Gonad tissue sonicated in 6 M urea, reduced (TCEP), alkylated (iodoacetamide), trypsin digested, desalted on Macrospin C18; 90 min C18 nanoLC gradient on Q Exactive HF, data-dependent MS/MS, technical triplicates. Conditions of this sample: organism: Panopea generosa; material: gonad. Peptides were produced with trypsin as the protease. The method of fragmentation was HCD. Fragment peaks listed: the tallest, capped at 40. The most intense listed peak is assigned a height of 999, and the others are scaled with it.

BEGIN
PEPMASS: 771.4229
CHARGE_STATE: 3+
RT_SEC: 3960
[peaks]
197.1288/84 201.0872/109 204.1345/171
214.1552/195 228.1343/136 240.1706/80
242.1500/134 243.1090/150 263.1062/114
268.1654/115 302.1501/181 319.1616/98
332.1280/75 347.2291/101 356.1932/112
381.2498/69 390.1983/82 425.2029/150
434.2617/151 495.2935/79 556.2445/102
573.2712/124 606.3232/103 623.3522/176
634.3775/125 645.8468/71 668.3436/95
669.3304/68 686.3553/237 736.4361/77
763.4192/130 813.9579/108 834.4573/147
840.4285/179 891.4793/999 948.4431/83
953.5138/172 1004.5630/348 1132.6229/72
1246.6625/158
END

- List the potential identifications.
  QIAEMLPGILNQLGAESLSSLK (secure, 99%)

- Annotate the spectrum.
  y9: 891.4793
y10: 1004.5630
b6: 686.3553
a2: 214.1552
b8: 840.4285
internal-PGILNQ: 623.3522
b9: 953.5138
y12: 1246.6625
y4: 434.2617
internal-NQ: 243.1090
b4-NH3: 425.2029
y8: 834.4573
internal-LN: 228.1343
b2: 242.1500
y7: 763.4192
y6: 634.3775
b5: 573.2712
internal-LPG: 268.1654
internal-LNQ: 356.1932
internal-AE: 201.0872
y16(2+): 813.9579
b5-NH3: 556.2445
y3: 347.2291
b6-H2O: 668.3436
internal-PGILN: 495.2935
internal-AEM: 332.1280
y11: 1132.6229
internal-LPGI: 381.2498
b6-NH3: 669.3304